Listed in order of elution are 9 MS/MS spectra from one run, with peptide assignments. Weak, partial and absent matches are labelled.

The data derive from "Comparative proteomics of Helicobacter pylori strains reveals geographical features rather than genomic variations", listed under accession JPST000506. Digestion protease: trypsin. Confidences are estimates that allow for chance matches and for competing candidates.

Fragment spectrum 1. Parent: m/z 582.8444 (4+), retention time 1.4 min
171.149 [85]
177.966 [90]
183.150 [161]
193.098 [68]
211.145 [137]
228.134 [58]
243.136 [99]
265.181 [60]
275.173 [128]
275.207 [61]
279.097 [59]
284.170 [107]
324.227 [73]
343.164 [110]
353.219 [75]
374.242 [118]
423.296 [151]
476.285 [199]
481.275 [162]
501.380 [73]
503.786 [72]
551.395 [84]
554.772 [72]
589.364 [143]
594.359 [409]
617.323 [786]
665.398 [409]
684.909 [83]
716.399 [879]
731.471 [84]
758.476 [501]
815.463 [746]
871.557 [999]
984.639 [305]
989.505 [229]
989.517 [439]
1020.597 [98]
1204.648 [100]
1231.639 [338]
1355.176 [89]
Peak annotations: y7+ (871.557) | y6+ (758.476) | y8+ (984.639) | a2+ (183.150) | b2+ (211.145) | b3+ (324.227) | y4+ (501.380) | y2+ (275.207)
Suggested sequence: IPLNEHGLLDLEILEQILKK, 0.90
Elemental formula: C107H182N26O31

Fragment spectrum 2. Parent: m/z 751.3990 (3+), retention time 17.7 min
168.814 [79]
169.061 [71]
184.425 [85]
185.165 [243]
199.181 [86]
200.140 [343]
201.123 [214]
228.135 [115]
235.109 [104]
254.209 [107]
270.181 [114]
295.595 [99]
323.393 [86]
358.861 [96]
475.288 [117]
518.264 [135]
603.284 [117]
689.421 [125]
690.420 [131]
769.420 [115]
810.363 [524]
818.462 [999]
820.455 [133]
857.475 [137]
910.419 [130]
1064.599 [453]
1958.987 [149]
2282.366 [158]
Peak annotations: y8+ (818.462) | y10+ (1064.599) | a2+ (200.140) | y7+ (689.421) | y5+ (475.288) | b2+ (228.135)
Suggested sequence: NILELYQNAEFVEITSAGLK, 0.90
Elemental formula: C102H162N24O33
Taxon: Helicobacter pylori

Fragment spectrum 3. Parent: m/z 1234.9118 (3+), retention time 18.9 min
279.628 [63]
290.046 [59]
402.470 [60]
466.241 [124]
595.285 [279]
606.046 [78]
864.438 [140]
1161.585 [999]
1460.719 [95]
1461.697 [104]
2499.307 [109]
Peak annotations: y9+ (1161.585) | y4+ (595.285) | y3+ (466.241) | y12+ (1460.719)
Suggested sequence: IGVHDNEVFQTLYYEAMMTGQNPENLIEQYR, 0.60; alternatively other, 0.40

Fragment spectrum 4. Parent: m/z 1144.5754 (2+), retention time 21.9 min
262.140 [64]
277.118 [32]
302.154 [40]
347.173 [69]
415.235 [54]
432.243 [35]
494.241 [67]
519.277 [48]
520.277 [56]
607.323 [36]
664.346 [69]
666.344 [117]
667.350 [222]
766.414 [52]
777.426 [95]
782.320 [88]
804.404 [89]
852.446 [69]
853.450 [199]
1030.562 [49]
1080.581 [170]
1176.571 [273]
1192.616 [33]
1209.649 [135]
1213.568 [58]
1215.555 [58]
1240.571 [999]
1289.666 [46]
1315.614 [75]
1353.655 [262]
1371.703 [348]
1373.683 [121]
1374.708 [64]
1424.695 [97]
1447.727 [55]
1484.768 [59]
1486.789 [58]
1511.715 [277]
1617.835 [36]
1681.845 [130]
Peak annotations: y10+ (1240.571) | y13+ (1511.715) | y10-CH4SO+ (1176.571) | y11+ (1353.655) | y15+ (1681.845) | y12+ (1424.695) | b7+ (777.426) | y14-NH3++ (804.404) | y6+ (782.320) | b3+ (347.173) | b6+ (664.346) | b4+ (494.241) | y13-CH4SO+ (1447.727) | b10-H2O+ (1030.562) | b5+ (607.323) | y15-CH4SO+ (1617.835) | y2-NH3+ (277.118)
Suggested sequence: AFQFLGLSALPTFIC[+57.0215]NDVM[+15.9949]K, 0.90
Elemental formula: C105H162N24O29S2

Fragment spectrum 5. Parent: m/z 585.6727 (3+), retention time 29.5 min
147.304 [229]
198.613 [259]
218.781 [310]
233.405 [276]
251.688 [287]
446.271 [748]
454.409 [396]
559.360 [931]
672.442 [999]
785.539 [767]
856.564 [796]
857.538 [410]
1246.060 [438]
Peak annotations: y6+ (672.442) | y5+ (559.360) | y8+ (856.564) | y7+ (785.539) | y4+ (446.271)
Suggested sequence: LEDLSNNIAILIGTLR, 0.90
Elemental formula: C77H135N21O25
Taxon: Helicobacter pylori

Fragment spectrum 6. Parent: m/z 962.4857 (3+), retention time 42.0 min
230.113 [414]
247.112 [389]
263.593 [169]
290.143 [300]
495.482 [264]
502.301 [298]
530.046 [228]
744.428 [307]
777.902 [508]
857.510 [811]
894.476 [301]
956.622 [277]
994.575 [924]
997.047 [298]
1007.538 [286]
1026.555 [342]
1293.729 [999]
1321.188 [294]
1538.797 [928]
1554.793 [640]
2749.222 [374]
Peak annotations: y11+ (1293.729) | y14+ (1538.797) | y8+ (994.575) | y7+ (857.510) | int TQ (230.113) | b2+ (247.112) | y6+ (744.428) | y2+ (290.143) | y4+ (502.301)
Suggested sequence: VM[+15.9949]TQEETGQTLIGGMGELHLEIIVDR, 0.45; alternatively VMTQEETGQTLIGGM[+15.9949]GELHLEIIVDR, 0.45
The fragments leave the site open.
Taxon: Helicobacter pylori

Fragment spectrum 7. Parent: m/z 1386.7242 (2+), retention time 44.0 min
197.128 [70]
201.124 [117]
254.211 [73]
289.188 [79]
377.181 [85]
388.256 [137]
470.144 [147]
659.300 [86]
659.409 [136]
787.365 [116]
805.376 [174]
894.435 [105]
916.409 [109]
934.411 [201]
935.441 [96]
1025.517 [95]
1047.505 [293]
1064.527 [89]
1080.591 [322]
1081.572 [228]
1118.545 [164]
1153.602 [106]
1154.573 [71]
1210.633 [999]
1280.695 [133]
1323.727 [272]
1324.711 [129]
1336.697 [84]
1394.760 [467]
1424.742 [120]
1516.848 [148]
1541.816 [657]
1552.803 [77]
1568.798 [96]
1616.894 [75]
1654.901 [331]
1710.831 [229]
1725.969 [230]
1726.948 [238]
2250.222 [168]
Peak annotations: y12+ (1210.633) | y15+ (1541.816) | y14+ (1394.760) | y16+ (1654.901) | b9+ (1047.505) | y13+ (1323.727) | y17+ (1725.969) | b8+ (934.411) | b7+ (805.376) | b10+ (1118.545) | y4+ (388.256) | y7+ (659.409) | y2-NH3+ (201.124) | b7-H2O+ (787.365) | b8-H2O+ (916.409) | y11+ (1153.602) | b3+ (377.181) | y3+ (289.188)
Suggested sequence: TFQLEDAEIAIFALGTTYESAIVAAK, 0.99
Elemental formula: C127H198N28O41

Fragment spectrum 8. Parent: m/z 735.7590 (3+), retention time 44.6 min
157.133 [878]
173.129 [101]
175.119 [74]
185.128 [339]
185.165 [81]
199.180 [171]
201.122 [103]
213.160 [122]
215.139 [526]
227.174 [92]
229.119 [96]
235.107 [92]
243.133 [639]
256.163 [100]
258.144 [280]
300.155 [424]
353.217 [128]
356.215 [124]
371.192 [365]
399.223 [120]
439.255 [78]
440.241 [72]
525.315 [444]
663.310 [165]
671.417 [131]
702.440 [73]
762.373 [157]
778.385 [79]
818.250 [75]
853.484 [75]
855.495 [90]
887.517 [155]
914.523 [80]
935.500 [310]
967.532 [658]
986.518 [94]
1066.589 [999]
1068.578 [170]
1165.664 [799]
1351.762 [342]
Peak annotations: y9+ (1066.589) | a2+ (157.133) | y10+ (1165.664) | y8+ (967.532) | y4+ (525.315) | int LAD (300.155) | b4+ (371.192) | y12+ (1351.762) | b2+ (185.128) | y2-NH3+ (258.144) | int LV (213.160) | int ADLV (399.223) | int SI (201.122) | int SI-CO (173.129) | b3+ (256.163) | int DL (229.119) | int LV-CO (185.165) | y7+ (853.484)
Suggested sequence: ALADLVASISVVVNSQIHIQK, 0.90
Elemental formula: C98H169N27O30

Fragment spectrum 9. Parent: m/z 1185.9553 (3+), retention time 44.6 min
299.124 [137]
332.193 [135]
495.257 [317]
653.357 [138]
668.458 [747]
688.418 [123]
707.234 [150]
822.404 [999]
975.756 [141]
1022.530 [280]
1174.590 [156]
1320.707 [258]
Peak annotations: y7+ (822.404) | y4+ (495.257) | y9+ (1022.530) | y12+ (1320.707) | y3+ (332.193)
Suggested sequence: LSVGLFGGIALAGTSWLNSEYVNLATVNNVYNAK, 0.60; alternatively other, 0.40